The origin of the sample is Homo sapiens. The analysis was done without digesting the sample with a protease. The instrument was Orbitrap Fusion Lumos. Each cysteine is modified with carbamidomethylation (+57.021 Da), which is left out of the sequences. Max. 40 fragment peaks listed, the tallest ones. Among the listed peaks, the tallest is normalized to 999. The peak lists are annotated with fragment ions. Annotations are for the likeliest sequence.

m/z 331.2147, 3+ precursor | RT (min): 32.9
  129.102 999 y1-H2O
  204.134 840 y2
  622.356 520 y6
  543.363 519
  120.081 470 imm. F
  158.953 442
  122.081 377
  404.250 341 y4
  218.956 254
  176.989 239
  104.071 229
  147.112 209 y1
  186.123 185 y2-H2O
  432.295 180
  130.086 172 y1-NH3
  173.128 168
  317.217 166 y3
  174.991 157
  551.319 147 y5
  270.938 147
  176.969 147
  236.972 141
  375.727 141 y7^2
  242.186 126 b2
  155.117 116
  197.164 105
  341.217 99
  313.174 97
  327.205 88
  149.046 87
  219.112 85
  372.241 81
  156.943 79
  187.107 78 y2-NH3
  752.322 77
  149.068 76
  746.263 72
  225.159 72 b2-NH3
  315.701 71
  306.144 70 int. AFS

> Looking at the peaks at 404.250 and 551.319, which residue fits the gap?
The peaks are 147.069 apart, matching phenylalanine (F) with residue mass 147.068.

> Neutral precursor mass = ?
The calculation (m/z − 1.00728) × 3 returns 990.622 Da.

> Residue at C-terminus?
K = lysine.

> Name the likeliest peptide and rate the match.
KLKAFSIGK, confident, 99%